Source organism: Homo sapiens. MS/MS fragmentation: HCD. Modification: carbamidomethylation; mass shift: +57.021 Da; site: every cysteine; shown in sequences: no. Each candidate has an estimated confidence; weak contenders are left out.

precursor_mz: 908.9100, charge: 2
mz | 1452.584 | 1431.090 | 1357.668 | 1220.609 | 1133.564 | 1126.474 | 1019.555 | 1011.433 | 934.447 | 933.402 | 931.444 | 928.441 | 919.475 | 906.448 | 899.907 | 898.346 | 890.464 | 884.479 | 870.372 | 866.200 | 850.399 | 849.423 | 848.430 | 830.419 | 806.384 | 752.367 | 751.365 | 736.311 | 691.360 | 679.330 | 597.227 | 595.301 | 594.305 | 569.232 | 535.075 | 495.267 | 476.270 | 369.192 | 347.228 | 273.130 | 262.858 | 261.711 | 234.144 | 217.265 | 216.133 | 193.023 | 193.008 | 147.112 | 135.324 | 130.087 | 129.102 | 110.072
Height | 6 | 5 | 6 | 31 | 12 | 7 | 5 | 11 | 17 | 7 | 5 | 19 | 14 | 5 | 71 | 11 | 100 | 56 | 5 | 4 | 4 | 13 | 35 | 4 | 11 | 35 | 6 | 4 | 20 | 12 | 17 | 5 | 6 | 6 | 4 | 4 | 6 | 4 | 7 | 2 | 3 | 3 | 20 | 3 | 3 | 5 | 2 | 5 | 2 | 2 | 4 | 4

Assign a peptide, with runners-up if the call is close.
ESNEHSDVIDSQELSK
Estimated probability: 0.99

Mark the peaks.
  110.072 immonium H
  129.102 y1-H2O
  130.087 y1-NH3
  147.112 y1
  216.133 y2-H2O
  234.144 y2
  347.228 y3
  476.270 y4
  569.232 a5
  597.227 b5
  679.330 y12^2+
  691.360 y6
  806.384 y7
  898.346 b8
  899.907 prec-H2O^2+
  919.475 y8
  1011.433 b9
  1126.474 b10
  1133.564 y10
  1220.609 y11
  1357.668 y12
  1452.584 b13-H2O